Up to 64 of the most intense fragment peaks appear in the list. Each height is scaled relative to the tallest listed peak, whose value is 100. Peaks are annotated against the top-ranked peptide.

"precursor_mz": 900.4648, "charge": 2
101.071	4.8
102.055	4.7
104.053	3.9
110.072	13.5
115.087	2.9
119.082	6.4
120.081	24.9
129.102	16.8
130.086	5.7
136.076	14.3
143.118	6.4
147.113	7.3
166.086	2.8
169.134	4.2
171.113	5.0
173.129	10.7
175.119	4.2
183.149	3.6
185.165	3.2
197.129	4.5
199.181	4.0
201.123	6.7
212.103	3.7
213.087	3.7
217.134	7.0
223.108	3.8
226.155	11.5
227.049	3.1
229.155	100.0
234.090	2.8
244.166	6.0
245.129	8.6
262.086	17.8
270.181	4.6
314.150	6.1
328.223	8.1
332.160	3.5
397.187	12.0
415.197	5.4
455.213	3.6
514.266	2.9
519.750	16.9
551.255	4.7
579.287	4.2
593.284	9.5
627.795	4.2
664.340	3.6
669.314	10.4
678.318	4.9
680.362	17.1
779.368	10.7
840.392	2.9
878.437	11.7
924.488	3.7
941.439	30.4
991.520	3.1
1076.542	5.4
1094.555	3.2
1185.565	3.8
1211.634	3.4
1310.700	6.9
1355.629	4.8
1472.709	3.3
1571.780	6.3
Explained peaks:
y2 +PL 229.155
y3 +V 328.223
b2 +TC(+57.02) 262.086
b8 941.439
b9++ +P 519.750
b10 +F 1185.565
b10++ 593.284
b13 +STV 1472.709
b14 +V 1571.780
b11-H2O++ 627.795
b12-H2O 1355.629
b12-H2O++ 678.318
a2 234.090
int(VP-CO) 169.134
int(TV-CO) 173.129
int(VP) 197.129
int(TV) 201.123
int(PD) 213.087
int(PF-CO) 217.134
int(PK) 226.155
int(PF) 245.129
int(PFS-H2O) 314.150
int(PFS) 332.160
int(PDEL) 455.213
int(PKPDEL) 680.362
immonium E 102.055
immonium F 120.081
Best candidate: TC(+57.02)PKPDELPFSTVVPL - 0.85
PTMs: carbamidomethylation on C2; Formula: C82H130N18O25S; Calculated monoisotopic mass: 1798.9175 Da; Intensity explained: 60%; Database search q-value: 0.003; Peptide ends: one end was not made by the enzyme; Residues whose order the peaks leave open: T1-C2, P3-L8, S11-V13, P15-L16

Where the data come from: The protease used was trypsin. The data come from Q Exactive HF-X.